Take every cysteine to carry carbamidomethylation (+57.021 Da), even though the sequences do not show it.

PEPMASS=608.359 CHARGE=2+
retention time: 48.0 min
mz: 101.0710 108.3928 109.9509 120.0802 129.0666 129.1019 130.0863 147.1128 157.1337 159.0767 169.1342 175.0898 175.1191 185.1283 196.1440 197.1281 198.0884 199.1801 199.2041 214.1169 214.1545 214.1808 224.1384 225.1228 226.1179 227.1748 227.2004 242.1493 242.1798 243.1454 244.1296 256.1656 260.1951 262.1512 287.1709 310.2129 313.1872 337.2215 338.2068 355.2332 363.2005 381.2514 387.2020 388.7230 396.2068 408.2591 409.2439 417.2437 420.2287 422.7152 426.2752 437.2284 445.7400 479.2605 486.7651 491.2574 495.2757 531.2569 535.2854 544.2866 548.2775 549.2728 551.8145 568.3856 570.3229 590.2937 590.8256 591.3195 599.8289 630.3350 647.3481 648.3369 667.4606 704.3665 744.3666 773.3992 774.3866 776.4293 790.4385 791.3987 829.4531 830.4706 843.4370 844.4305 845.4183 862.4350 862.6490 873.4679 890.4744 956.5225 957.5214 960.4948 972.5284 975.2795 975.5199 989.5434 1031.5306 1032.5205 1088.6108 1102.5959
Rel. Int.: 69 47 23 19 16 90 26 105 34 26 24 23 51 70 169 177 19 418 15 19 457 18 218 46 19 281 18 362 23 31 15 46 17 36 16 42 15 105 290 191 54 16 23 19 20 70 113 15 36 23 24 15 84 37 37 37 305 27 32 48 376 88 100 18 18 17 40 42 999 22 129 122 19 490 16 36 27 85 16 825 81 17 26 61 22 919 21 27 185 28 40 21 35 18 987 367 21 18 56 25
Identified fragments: y1 +K = 147.1128 | y2 +I = 260.1951 | y3 +C = 420.2287 | y4 +E = 549.2728 | y5 +V = 648.3369 | y6 +K = 776.4293 | y6(2+) = 388.7230 | y7 +N = 890.4744 | y7(2+) = 445.7400 | y8 +V = 989.5434 | y8(2+) = 495.2757 | y9(2+) +I = 551.8145 | b2 +LI = 227.1748 | b5 +VNK = 568.3856 | b6 +V = 667.4606 | b8 +EC = 956.5225 | y1-H2O = 129.1019 | y1-NH3 = 130.0863 | y4-H2O = 531.2569 | y5-H2O = 630.3350 | y7-NH3(2+) = 437.2284 | y8-NH3 = 972.5284 | y8-NH3(2+) = 486.7651 | a2 = 199.1801
Proposed peptide: LIVNKVECIK
ID confidence: very high
Mods: only the fixed ones | Formula: C54H98N14O15S | Monoisotopic mass: 1214.7057 Da | Cleavages seen: 9 of 9 | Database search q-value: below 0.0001 | Observed mass: 1214.703 Da | Residues the ladder does not order: none
Probably mixed in: QLLASGVGQTSR, charge 2, m/z 608.83; its peaks: y1 = 175.1191 | b2 = 242.1493 | y2 = 262.1512 | b3 = 355.2332 | y3 = 363.2005 | y4 = 491.2574 | y5 = 548.2775 | b6 = 570.3229 | y6 = 647.3481 | y7 = 704.3665 | y8 = 791.3987 | y9 = 862.4350 | y10 = 975.5199 | y11 = 1088.6108

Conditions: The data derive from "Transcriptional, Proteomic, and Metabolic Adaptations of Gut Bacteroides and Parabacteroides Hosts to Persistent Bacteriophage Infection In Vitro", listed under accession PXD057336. Digestion was done with trypsin. Mass spectrometer Orbitrap Exploris 480, fragmentation HCD.